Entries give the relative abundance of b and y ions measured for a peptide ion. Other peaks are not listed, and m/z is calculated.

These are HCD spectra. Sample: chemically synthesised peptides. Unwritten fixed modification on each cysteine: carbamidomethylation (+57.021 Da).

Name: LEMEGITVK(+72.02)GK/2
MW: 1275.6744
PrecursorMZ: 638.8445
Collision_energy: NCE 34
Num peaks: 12
147.113 21 y1+
204.134 15 y2+
243.134 100 b2+
404.250 70 y3+
503.217 6 b4+
503.319 18 y4+
604.366 53 y5+
717.451 13 y6+
774.472 61 y7+
903.515 37 y8+
1034.555 53 y9+
1163.598 11 y10+

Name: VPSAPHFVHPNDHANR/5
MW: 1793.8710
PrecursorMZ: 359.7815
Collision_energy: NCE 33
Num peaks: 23
175.119 73 y1+
197.128 4 b2+
249.133 23 y4++
275.132 5 y7+++
289.162 19 y2+
306.646 7 y5++
320.818 6 y8+++
355.198 5 b4+
360.199 83 y3+
363.668 23 y6++
412.194 83 y7++
448.550 17 y11+++
480.723 17 y8++
480.901 8 y12+++
497.258 78 y4+
533.591 4 y14+++
603.792 10 y10++
612.285 32 y5+
672.321 15 y11++
726.328 34 y6+
823.381 100 y7+
960.439 10 y8+
1059.508 12 y9+

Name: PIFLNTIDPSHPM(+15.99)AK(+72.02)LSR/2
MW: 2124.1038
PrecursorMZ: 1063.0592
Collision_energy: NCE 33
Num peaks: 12
175.119 30 y1+
211.144 74 b2+
262.151 11 y2+
358.213 100 b3+
471.297 21 b4+
585.340 18 b5+
606.314 21 y10++
890.476 34 y7+
914.498 26 b8+
1027.535 17 y8+
1211.620 78 y10+
1326.647 16 y11+

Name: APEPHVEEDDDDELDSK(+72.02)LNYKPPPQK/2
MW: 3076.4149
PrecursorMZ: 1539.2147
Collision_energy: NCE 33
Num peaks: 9
372.224 19 y3+
469.277 39 y4+
532.251 8 b5+
566.330 100 y5+
631.320 9 b6+
694.425 10 y6+
971.531 4 y8+
1349.513 6 b12+
1390.649 6 y23++

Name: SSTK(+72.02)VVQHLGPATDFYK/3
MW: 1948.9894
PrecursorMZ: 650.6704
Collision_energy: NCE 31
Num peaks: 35
147.113 86 y1+
175.071 56 b2+
288.155 6 b5++
310.176 34 y2+
337.163 4 y5++
421.208 27 y7++
449.719 1 y8++
457.245 40 y3+
470.248 9 b8++
476.235 13 b4+
506.261 5 y9++
572.271 21 y4+
574.790 56 y10++
603.828 39 b11++
638.820 7 y11++
673.319 23 y5+
688.354 32 y12++
689.870 4 b13++
737.888 58 y13++
744.356 10 y6+
802.430 3 b7+
820.918 1 b15++
837.946 26 y14++
841.409 64 y7+
888.470 35 y15++
898.430 100 y8+
931.986 1 y16++
939.489 5 b8+
1011.515 40 y9+
1109.595 9 b10+
1148.573 33 y10+
1206.648 92 b11+
1276.632 5 y11+
1375.700 6 y12+
1474.769 4 y13+

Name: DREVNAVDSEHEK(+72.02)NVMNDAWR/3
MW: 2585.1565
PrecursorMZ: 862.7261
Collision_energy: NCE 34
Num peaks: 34
175.119 56 y1+
272.135 8 b2+
343.167 6 b6++
361.198 10 y2+
401.178 8 b3+
432.235 80 y3+
500.246 9 b4+
547.262 12 y4+
603.290 10 y9++
614.289 16 b5+
626.781 47 b11++
661.305 18 y5+
685.326 20 b6+
691.303 49 b12++
736.341 30 y11++
784.395 24 b7+
791.361 27 b13++
792.346 73 y6+
844.378 16 y13++
848.382 50 b14++
891.414 38 y7+
897.916 21 b15++
899.422 75 b8+
951.426 7 y15++
986.454 14 b9+
1005.457 80 y8+
1020.458 7 b17++
1077.971 6 b18++
1115.496 100 b10+
1205.573 81 y9+
1252.555 11 b11+
1334.616 53 y10+
1381.598 14 b12+
1471.675 16 y11+

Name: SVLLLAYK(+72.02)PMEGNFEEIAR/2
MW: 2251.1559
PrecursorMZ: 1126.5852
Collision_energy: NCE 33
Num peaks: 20
175.119 10 y1+
187.108 20 b2+
246.156 4 y2+
300.192 56 b3+
359.240 7 y3+
413.276 19 b4+
488.283 8 y4+
526.360 5 b5+
597.397 5 b6+
617.325 3 y5+
760.460 2 b7+
764.394 3 y6+
935.458 17 y8+
1064.501 4 y9+
1195.541 4 y10+
1292.594 100 y11+
1492.710 15 y12+
1655.773 14 y13+
1726.811 10 y14+
1839.895 3 y15+

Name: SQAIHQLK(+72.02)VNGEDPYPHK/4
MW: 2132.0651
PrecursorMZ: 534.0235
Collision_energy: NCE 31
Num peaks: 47
147.113 24 y1+
191.116 5 y3++
216.098 68 b2+
269.143 3 b5++
272.648 1 y4++
284.172 25 y2+
287.135 21 b3+
321.174 65 y5++
326.850 1 b8+++
333.172 2 b6++
378.687 14 y6++
381.224 100 y3+
389.714 1 b7++
397.888 1 b10+++
416.895 1 b11+++
443.209 2 y7++
452.558 2 y11+++
459.909 1 b12+++
471.719 4 y8++
489.772 8 b8++
528.741 9 y9++
537.278 5 b5+
544.288 11 y4+
578.275 4 y10++
578.625 3 y14+++
596.328 2 b10++
616.320 3 y15+++
617.307 2 b16+++
624.838 7 b11++
639.999 2 y16+++
641.341 97 y5+
662.994 1 b17+++
665.337 12 b6+
678.333 4 y11++
689.360 1 b12++
734.875 3 y12++
756.367 22 y6+
778.421 21 b7+
798.904 1 y13++
867.434 1 y14++
885.410 5 y7+
942.432 20 y8+
978.537 16 b8+
1056.474 13 y9+
1077.605 7 b9+
1155.543 7 y10+
1191.648 1 b10+

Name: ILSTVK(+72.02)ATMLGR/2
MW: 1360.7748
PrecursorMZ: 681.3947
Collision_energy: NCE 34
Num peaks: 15
175.119 21 y1+
227.175 34 b2+
232.140 10 y2+
314.207 17 b3+
345.224 9 y3+
424.737 5 y7++
474.271 5 y8++
476.265 11 y4+
577.313 29 y5+
648.350 62 y6+
848.466 96 y7+
947.534 29 y8+
1048.582 25 y9+
1135.614 100 y10+
1248.698 9 y11+

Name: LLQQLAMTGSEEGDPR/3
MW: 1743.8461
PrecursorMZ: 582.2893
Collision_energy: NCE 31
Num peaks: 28
136.589 1 y2++
175.119 10 y1+
194.103 1 y3++
222.614 1 y4++
227.175 6 b2+
272.172 100 y2+
355.234 9 b3+
387.199 1 y3+
395.172 1 y7++
444.220 9 y4+
474.207 1 y9++
483.293 5 b4+
539.727 1 y10++
573.263 12 y5+
596.377 2 b5+
631.788 1 y12++
667.414 6 b6+
702.305 4 y6+
789.337 4 y7+
798.454 2 b7+
846.359 7 y8+
899.502 1 b8+
947.406 5 y9+
956.523 1 b9+
1043.555 1 b10+
1078.447 1 y10+
1149.484 1 y11+
1262.568 1 y12+

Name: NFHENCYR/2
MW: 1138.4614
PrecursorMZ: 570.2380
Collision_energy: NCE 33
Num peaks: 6
175.119 32 y1+
262.119 2 b2+
498.213 16 y3+
612.256 45 y4+
741.298 100 y5+
878.357 2 y6+

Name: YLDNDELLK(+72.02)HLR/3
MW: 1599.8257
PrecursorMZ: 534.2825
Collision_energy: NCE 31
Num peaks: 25
175.119 73 y1+
213.135 5 y3++
277.155 28 b2+
288.203 56 y2+
313.193 9 y4++
369.735 8 y5++
392.182 9 b3+
425.262 88 y3+
426.277 28 y6++
490.798 19 y7++
548.311 14 y8++
605.333 22 y9++
621.251 3 b5+
625.378 100 y4+
662.846 87 y10++
719.388 18 y11++
738.462 71 y5+
750.294 3 b6+
851.546 37 y6+
863.378 1 b7+
976.462 1 b8+
980.589 18 y7+
1095.616 15 y8+
1209.659 1 y9+
1324.686 2 y10+

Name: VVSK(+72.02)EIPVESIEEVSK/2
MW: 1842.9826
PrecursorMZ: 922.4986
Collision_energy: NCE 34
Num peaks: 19
147.113 7 y1+
199.144 11 b2+
234.145 5 y2+
286.176 3 b3+
333.213 3 y3+
462.256 5 y4+
486.292 5 b4+
558.793 2 y10++
591.298 13 y5+
615.335 15 b5+
704.383 5 y6+
728.419 3 b6+
791.415 8 y7+
920.457 8 y8+
1019.526 4 y9+
1116.578 100 y10+
1229.662 17 y11+
1358.705 12 y12+
1645.853 6 y14+